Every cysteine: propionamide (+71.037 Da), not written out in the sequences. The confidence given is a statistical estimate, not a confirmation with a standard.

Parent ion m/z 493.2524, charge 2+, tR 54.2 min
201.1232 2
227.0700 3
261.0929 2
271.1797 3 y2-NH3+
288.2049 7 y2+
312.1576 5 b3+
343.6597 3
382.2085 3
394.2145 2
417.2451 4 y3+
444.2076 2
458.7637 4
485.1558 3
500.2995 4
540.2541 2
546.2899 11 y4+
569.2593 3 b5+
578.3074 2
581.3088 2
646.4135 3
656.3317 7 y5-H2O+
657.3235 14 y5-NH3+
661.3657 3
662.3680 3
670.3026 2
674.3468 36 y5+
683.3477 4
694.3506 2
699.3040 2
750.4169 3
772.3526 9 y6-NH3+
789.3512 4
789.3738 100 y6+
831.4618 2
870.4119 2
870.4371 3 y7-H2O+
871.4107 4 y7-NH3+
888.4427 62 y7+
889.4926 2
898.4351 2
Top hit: PVDQEELR
Posterior probability: 99%
Mods: none
Chemical formula: C41H68N12O16
Mass error: +2.7 ppm
Backbone bonds with an ion: 6 of 7
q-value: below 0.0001
Source protein: Cytoplasmic dynein 1 heavy chain 1 (DYNC1H1, Q14204)
Residues whose order the peaks leave open: L7-R8

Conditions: Sample from Homo sapiens. Recorded for this sample: material: cerebral cortex; clinical group: chronic traumatic encephalopathy; extract: sarkosyl-insoluble fraction. Enzyme used for proteolysis: trypsin. The mass spectrometer used for acquisition was timsTOF Pro.